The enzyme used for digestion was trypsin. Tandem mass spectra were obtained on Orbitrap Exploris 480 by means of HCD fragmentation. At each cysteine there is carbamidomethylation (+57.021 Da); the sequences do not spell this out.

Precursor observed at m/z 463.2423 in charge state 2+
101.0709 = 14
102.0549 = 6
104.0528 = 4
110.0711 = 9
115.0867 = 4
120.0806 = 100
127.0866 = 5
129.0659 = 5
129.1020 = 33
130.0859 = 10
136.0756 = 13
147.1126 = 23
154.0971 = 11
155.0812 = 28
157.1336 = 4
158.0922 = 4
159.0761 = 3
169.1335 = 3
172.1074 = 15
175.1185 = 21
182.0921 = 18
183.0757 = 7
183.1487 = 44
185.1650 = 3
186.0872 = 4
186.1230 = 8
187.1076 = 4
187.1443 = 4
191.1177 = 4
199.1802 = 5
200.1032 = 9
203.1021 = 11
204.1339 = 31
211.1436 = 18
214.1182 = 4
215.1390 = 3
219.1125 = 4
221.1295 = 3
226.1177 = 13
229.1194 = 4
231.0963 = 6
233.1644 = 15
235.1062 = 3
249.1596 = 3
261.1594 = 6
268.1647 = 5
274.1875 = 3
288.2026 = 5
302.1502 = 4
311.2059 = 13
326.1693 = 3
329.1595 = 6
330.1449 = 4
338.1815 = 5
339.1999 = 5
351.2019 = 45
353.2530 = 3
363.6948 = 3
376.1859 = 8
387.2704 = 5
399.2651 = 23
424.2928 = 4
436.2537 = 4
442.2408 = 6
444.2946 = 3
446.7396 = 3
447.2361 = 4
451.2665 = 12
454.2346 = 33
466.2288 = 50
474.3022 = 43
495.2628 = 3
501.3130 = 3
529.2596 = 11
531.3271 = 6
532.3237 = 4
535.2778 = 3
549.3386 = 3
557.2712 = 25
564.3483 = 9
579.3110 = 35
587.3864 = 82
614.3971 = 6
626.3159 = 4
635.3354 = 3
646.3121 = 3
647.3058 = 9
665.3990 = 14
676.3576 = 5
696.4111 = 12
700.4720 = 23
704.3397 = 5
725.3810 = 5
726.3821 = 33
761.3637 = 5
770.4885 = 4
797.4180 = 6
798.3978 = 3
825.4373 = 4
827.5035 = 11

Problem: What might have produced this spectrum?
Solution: {"QAFLDFGK": "99%"}

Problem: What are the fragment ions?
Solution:
mz,ion
101.0709,a1
120.0806,immonium F
129.1020,y1-H2O
130.0859,y1-NH3
147.1126,y1
172.1074,a2
182.0921,b2-H2O
183.0757,b2-NH3
186.1230,y2-H2O
187.1076,y2-NH3
191.1177,int. AF-CO
200.1032,b2
204.1339,y2
219.1125,int. AF
229.1194,int. LD
233.1644,int. FL-CO
261.1594,int. FL
329.1595,b3-H2O
330.1449,b3-NH3
351.2019,y3
363.6948,y6²⁺
376.1859,int. FLD
442.2408,b4-H2O
454.2346,precursor-H2O²⁺
466.2288,y4
557.2712,b5-H2O
579.3110,y5
704.3397,b6-H2O
726.3821,y6
761.3637,b7-H2O
797.4180,y7
Probable co-eluting peptide: AGPILSVLR (2+), giving b2 129.0659, y1 175.1185, b3 226.1177, y2 288.2026, b4 339.1999, y3 387.2704, y4 474.3022, y5 587.3864, y6 700.4720